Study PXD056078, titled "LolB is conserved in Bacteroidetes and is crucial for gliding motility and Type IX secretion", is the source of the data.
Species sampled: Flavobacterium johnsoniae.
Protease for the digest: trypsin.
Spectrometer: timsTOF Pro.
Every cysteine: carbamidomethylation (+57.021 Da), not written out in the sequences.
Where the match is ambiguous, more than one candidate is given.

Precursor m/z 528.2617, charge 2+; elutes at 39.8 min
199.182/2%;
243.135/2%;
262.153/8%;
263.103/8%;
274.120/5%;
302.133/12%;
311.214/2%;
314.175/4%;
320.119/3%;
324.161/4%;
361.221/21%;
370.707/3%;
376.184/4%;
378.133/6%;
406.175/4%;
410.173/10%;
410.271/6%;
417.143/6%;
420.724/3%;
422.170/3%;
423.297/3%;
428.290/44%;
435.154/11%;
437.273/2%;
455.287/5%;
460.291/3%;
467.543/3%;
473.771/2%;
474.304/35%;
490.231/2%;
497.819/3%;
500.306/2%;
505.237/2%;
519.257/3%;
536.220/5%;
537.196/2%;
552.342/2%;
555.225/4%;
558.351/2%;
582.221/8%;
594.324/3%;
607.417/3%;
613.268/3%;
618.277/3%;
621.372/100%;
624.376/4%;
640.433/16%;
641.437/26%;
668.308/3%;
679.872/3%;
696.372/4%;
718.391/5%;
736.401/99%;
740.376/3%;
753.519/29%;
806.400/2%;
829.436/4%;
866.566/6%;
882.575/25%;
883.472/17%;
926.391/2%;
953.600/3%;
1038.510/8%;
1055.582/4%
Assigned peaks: y2 (262.153); y3 (361.221); y4 (474.304); y5 (621.372); y6 (736.401); y7 (883.472); b3 (320.119); b4 (435.154); b5 (582.221); y6-H2O (718.391); b4-H2O (417.143); p-H2O 2+ (519.257); DF internal (263.103); DFD internal (378.133); FDF internal (410.173)
Interpretation: GDFDFIVSR, 99%
Precursor error: +0.5 ppm; Intensity explained: 54%; Cleavages seen: 6 of 8; From protein: Ribosomal RNA small subunit methyltransferase G (rsmG, A5FJ42); Location: 127-135; Measured neutral mass: 1054.509 Da; Order not shown by the fragments: G1-D2, S8-R9